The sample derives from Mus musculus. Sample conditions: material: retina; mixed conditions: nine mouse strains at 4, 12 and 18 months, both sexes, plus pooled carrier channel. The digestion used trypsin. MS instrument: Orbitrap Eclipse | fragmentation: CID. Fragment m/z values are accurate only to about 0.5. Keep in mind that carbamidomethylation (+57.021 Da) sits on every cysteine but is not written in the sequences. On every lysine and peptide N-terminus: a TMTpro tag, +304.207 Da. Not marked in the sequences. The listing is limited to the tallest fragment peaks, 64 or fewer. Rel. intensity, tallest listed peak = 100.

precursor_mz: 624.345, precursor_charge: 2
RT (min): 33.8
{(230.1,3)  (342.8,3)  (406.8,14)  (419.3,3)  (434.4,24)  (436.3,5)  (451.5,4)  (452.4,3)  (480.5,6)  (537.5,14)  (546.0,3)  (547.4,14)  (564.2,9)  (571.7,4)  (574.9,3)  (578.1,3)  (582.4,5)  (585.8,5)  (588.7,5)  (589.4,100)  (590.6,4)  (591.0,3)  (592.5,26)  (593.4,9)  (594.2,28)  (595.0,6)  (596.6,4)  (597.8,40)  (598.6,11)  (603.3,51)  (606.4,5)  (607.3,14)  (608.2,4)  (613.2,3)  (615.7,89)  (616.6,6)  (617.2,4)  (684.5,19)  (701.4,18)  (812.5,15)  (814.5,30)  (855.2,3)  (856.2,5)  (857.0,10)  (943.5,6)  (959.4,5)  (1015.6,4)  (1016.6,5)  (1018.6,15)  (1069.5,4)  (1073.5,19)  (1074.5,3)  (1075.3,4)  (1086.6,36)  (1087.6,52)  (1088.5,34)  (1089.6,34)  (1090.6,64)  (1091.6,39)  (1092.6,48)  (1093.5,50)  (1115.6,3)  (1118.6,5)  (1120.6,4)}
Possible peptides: {"EIHQFNR": "firm"}
Modifications: only the fixed ones; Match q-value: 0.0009; Protein's organism: Mus musculus; Order not fixed by the main ion series: F5-N6
Interpreted peaks: 436.3 = y3; 564.2 = y4; 701.4 = y5; 814.5 = y6; 434.4 = b1; 547.4 = b2; 684.5 = b3; 812.5 = b4; 406.8 = b4(2+); 1073.5 = b6; 537.5 = b6(2+); 419.3 = y3-NH3; 615.7 = precursor-H2O(2+); 1074.5 = b6+i